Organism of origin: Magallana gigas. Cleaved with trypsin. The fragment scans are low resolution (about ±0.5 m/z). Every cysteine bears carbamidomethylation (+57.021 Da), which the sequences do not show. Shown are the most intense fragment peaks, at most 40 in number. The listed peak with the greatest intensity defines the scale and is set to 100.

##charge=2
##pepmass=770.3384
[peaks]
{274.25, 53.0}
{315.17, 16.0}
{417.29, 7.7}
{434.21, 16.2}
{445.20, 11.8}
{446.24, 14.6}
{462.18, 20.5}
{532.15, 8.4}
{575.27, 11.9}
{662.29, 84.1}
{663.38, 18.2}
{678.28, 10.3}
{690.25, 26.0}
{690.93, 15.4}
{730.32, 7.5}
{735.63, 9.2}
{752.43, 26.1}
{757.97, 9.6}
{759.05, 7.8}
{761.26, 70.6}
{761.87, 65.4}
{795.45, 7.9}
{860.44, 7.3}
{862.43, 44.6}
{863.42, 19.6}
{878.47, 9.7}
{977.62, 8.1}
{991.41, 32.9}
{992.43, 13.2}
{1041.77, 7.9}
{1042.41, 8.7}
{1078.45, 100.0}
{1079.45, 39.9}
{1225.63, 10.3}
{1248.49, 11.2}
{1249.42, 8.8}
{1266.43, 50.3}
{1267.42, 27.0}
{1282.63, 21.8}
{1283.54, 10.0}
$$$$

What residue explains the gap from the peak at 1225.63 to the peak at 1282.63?
The residue mass of glycine (G) is 57.02, which matches the gap of 57.00.

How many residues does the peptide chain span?
Residues: 14.

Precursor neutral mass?
From (m/z − 1.00728) × 2 we get 1538.662 Da.

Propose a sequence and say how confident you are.
CPGFSESISEGDVR - 99%

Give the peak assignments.
y2: 274.25
y4: 446.24
y5: 575.27
y6: 662.29
y8: 862.43
y9: 991.41
y10: 1078.45
y11: 1225.63
y12: 1282.63
y13++: 690.25
b3: 315.17
b4: 462.18
b6: 678.28
b8: 878.47
b12: 1266.43
b4-NH3: 445.20
b5-NH3: 532.15
b8-H2O: 860.44
b12-H2O: 1248.49
a4: 434.21
prec-H2O++: 761.26
y6 iso1: 663.38
y8 iso1: 863.42
y9 iso1: 992.43
y10 iso1: 1079.45
b12-H2O iso1: 1249.42
b12 iso1: 1267.42
y12 iso1: 1283.54

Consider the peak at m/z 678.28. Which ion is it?
The annotation at m/z 678.28 is b6, which stands for the first 6 residues (CPGFSE), charge 1+.